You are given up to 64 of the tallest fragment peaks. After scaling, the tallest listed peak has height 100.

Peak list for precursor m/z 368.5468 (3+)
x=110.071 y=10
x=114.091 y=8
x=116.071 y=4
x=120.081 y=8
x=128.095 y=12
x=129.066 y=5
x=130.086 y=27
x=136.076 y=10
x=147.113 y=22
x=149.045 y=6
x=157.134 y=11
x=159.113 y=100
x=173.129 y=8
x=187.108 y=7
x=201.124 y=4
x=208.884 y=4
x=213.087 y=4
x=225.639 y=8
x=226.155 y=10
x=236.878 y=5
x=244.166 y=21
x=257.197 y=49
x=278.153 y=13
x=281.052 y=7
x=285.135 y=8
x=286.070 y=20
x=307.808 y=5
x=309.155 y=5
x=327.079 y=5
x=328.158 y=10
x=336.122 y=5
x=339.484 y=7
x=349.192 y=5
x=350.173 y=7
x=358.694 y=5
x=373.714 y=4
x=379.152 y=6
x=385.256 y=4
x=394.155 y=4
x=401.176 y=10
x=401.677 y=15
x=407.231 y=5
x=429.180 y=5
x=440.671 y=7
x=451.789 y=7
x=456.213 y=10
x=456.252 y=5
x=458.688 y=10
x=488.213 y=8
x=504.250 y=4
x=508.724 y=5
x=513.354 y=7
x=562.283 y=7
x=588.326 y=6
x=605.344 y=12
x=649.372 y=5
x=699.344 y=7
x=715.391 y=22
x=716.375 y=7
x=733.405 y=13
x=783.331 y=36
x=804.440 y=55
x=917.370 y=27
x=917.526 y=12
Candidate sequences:
  SVIAQQKAMK [very strong]
Mods: none
Chemical formula: C47H86N14O14S
Matched intensity: 36%
Bonds covered: 7 of 9
Stretches of unproven order: S1-V2, Q6-K7
Ions assigned: 159.113 [a2], 804.440 [y7], 130.086 [y1-NH3], 147.113 [y1], 733.405 [y6], 278.153 [y2], 917.526 [y8], 605.344 [y5], 187.108 [b2], 716.375 [y6-NH3], 349.192 [y3], 358.694 [y6-NH3^2+]

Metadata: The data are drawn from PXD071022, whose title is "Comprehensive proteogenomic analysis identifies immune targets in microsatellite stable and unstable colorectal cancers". This one is from Homo sapiens. Sample details: material: primary tumor tissue (colon); clinical group: colorectal adenocarcinoma; extract: HLA class I peptides (W6/32 immunoprecipitation). A protease was not used on the sample before the peptides were measured. Measurements were performed with Orbitrap Ascend as the instrument.